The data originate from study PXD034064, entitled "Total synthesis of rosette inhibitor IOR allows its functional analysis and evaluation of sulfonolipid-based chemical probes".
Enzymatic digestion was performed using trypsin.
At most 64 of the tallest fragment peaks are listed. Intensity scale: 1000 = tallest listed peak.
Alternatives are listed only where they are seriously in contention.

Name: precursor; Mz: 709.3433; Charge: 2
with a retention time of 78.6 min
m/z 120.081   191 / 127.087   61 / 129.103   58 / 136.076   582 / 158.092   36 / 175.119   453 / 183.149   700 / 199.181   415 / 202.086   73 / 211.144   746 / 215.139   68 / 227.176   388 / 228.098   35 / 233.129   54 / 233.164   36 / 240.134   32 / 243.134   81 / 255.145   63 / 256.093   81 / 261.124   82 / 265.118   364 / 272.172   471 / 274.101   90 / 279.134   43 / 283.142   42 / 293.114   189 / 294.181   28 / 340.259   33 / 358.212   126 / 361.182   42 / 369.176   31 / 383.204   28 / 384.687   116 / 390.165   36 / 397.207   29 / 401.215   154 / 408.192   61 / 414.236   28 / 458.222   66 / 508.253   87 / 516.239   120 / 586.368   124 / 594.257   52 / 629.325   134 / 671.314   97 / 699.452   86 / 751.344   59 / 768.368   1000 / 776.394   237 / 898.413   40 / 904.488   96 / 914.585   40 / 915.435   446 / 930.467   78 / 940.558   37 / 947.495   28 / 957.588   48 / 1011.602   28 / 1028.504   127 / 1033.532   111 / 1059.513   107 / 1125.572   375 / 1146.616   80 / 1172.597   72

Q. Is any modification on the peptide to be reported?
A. No.

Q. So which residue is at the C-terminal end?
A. Arginine (R)

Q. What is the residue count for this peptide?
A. 11 residues in total.

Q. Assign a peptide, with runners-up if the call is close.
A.
1) YEPLFPYFADR - 0.99

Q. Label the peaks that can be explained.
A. 120.081 = immonium F; 136.076 = immonium Y; 158.092 = y_1-NH3; 175.119 = y_1; 183.149 = int. PL-CO; 211.144 = int. PL; 233.129 = int. PY-CO; 261.124 = int. PY; 265.118 = a_2; 293.114 = b_2; 358.212 = int. PLF; 361.182 = y_3; 384.687 = y_6^2; 390.165 = b_3; 408.192 = int. FPY; 458.222 = y_7^2; 508.253 = y_4; 594.257 = int. PYFAD; 671.314 = y_5; 751.344 = y_6-NH3; 768.368 = y_6; 898.413 = y_7-NH3; 915.435 = y_7; 1125.572 = y_9

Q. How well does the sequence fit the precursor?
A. Against the calculated m/z of 709.3430, the error is +0.5 ppm.

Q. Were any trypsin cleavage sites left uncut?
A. No.

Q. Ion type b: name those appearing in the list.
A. b2 and b3.

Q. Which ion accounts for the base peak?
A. m/z 768.368 corresponds to y_6, i.e. the last 6 residues (PYFADR), charge 1+.